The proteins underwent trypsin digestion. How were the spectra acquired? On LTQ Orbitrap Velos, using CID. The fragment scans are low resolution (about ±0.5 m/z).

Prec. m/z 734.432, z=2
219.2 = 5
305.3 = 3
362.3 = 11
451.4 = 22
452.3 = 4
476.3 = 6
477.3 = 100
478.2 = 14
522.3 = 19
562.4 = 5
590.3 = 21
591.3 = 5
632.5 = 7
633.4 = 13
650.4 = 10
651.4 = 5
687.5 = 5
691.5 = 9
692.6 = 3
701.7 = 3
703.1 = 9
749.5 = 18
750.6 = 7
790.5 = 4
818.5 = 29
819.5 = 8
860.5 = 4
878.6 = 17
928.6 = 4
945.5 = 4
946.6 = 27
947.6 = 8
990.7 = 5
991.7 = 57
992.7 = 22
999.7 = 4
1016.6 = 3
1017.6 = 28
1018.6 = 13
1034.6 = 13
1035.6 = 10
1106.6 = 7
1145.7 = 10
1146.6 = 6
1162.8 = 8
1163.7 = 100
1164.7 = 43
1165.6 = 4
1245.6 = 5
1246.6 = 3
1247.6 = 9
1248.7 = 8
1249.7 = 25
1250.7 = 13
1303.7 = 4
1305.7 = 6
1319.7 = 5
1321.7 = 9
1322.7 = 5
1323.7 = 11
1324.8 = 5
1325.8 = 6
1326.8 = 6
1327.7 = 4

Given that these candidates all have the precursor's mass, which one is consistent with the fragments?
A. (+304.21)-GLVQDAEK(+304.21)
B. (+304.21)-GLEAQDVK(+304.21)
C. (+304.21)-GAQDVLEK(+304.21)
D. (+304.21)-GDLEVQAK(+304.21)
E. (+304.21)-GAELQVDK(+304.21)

D

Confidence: 0.99
Peak identities: 362.3 -> b1, 451.4 -> y1, 452.3 -> y1 iso1, 477.3 -> b2, 478.2 -> b2 iso1, 522.3 -> y2, 562.4 -> a3, 590.3 -> b3, 591.3 -> b3 iso1, 632.5 -> y3-H2O, 633.4 -> y3-NH3, 650.4 -> y3, 651.4 -> y3 iso1, 749.5 -> y4, 750.6 -> y4 iso1, 790.5 -> a5, 818.5 -> b5, 819.5 -> b5 iso1, 860.5 -> y5-H2O, 878.6 -> y5, 928.6 -> b6-H2O, 946.6 -> b6, 947.6 -> b6 iso1, 991.7 -> y6, 992.7 -> y6 iso1, 999.7 -> b7-H2O, 1017.6 -> b7, 1018.6 -> b7 iso1, 1106.6 -> y7